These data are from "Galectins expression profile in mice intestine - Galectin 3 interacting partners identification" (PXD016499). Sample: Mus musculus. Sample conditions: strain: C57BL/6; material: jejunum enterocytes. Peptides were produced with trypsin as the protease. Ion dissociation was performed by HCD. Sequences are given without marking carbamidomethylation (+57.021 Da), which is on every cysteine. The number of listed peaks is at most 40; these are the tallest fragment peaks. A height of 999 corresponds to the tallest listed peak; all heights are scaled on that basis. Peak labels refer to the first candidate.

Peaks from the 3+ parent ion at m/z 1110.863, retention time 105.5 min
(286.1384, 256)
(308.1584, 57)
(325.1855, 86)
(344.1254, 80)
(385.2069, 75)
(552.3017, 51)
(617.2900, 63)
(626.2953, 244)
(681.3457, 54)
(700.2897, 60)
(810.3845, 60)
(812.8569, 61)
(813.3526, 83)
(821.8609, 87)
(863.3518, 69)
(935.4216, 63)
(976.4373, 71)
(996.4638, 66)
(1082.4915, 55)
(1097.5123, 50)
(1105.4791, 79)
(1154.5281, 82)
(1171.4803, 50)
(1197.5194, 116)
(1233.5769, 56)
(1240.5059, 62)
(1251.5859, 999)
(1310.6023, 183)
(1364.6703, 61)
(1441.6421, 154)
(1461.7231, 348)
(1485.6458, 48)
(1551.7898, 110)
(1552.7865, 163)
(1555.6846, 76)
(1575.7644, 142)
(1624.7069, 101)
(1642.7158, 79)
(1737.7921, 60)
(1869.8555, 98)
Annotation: [(552.3017, "y4"), (681.3457, "y5"), (810.3845, "y6"), (996.4638, "y7"), (1097.5123, "y8"), (1154.5281, "y9"), (1251.5859, "y10"), (626.2953, "y10(2+)"), (1364.6703, "y11"), (1461.7231, "y12"), (1575.7644, "y13"), (286.1384, "b3"), (385.2069, "b4"), (935.4216, "b8"), (1082.4915, "b9"), (1197.5194, "b10"), (1310.6023, "b11"), (1441.6421, "b12"), (1555.6846, "b13"), (1642.7158, "b14"), (821.8609, "b14(2+)"), (1869.8555, "b16"), (1233.5769, "y10-H2O"), (617.2900, "b6-H2O"), (1624.7069, "b14-H2O"), (812.8569, "b14-H2O(2+)"), (813.3526, "b14-NH3(2+)"), (1737.7921, "b15-H2O"), (325.1855, "internal-INP"), (700.2897, "internal-PGTWEE")]
Putative peptide: DVAVSYYHFDLMNSINPLPGTWEEYLEK
Match confidence: confident, 99%
Other candidates: none
Elemental formula: C154H220N34O47S
Share of listed intensity explained: 83%
Bonds covered: 19 of 27
Observed mass: 3329.567 Da
Residues whose order the peaks leave open: D1-A3, S5-H8, Y25-K28